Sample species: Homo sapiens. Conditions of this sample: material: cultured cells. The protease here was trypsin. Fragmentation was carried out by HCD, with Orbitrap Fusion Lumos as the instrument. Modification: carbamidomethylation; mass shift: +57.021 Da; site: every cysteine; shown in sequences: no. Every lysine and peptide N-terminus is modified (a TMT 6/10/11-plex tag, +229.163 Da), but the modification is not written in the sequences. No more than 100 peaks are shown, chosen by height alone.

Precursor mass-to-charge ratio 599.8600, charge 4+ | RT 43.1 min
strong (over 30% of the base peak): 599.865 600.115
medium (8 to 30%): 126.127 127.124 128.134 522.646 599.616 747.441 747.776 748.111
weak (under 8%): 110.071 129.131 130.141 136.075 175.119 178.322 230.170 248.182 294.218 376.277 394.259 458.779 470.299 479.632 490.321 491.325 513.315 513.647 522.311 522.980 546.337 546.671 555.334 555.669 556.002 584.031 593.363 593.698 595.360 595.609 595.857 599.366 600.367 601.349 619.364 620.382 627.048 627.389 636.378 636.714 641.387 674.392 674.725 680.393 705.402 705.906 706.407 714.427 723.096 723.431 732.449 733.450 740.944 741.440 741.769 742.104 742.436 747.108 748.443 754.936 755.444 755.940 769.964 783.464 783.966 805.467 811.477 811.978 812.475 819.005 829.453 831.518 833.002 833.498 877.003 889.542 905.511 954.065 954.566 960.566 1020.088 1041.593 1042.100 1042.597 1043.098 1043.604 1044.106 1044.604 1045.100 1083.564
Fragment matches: 126.127 = tag reporter | 127.124 = tag reporter | 128.134 = tag reporter | 129.131 = tag reporter | 130.141 = tag reporter | 136.075 = Imm-Y | 230.170 = tag ion | 294.218 = b1++ | 376.277 = y1 | 394.259 = b3++ | 458.779 = b4++ | 479.632 = b6+++ | 490.321 = y2 | 491.325 = y2 13C | 522.646 = b7+++ | 522.980 = b7+++ 13C | 555.669 = b8+++ | 556.002 = b8+++ 13C | 593.363 = b9+++ | 593.698 = b9+++ 13C | 595.360 = prec-H2O++++ | 595.609 = prec-NH3++++ | 595.857 = prec-NH3++++ 13C | 599.865 = prec++++ | 600.115 = prec++++ 13C | 600.367 = prec++++ 13C2 | 619.364 = y3 | 636.378 = b10+++ | 636.714 = b10+++ 13C | 674.392 = b11+++ | 674.725 = b11+++ 13C | 732.449 = y4 | 733.450 = y4 13C | 740.944 = y8++ | 783.464 = b7++ | 783.966 = b7++ 13C | 805.467 = y9++ | 831.518 = y5 | 833.002 = b8++ | 833.498 = b8++ 13C | 889.542 = b9++ | 905.511 = y11++ | 954.065 = b10++ | 954.566 = b10++ 13C | 960.566 = y6
Call: KAEEKYEVLENK (firm)
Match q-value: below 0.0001 | Source protein: Structural maintenance of chromosomes protein 2 (SMC2, O95347) | Location: 768-779 | Neutral mass: 2395.411 Da | Order not shown by the fragments: A2-E3, K5-Y6